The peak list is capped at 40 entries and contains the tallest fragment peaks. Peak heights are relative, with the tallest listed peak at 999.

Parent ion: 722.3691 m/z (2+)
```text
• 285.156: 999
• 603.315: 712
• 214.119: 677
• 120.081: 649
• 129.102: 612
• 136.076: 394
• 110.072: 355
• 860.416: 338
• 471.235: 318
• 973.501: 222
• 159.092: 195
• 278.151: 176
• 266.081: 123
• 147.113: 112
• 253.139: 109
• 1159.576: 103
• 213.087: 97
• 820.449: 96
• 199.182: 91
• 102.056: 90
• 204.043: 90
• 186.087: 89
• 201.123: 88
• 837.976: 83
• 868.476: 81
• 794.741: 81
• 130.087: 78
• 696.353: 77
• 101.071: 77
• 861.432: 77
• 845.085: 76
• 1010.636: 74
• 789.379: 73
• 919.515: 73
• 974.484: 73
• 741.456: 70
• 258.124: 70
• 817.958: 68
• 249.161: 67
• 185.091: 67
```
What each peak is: y(1) +K 147.113, y(2) +M 278.151, y(5) +PDI 603.315, y(7) +AD 789.379, y(8) +A 860.416, y(9) +L 973.501, y(10) +W 1159.576, b(2) +[Carbamyl]-AV 214.119, b(3) +A 285.156, b(4) +W 471.235, y(1)-H2O 129.102, y(1)-NH3 130.087, internal DP-CO 185.091, internal DP 213.087, internal AW 258.124, imm. W 159.092
Interpretation: [Carbamyl]-AVAWLAADPDIMK, probable
Molecular formula: C65H102N16O19S
Theoretical neutral mass: 1442.7228 Da
Share of listed intensity explained: 61%
Protein: Dehydrogenase/reductase SDR family member 1 (NEMVEDRAFT_v1g172704, A7SP30)
Position in protein: 235-247
Measured neutral mass: 1442.724 Da

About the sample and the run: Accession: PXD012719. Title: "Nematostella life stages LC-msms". The sample comes from Nematostella vectensis. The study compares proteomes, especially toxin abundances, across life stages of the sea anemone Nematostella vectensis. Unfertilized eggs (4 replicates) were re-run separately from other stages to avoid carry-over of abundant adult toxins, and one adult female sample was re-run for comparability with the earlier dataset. Enzymatic digestion was performed using trypsin. These spectra were measured on Q Exactive. The software merged each recognised isotope cluster into one peak at charge 1.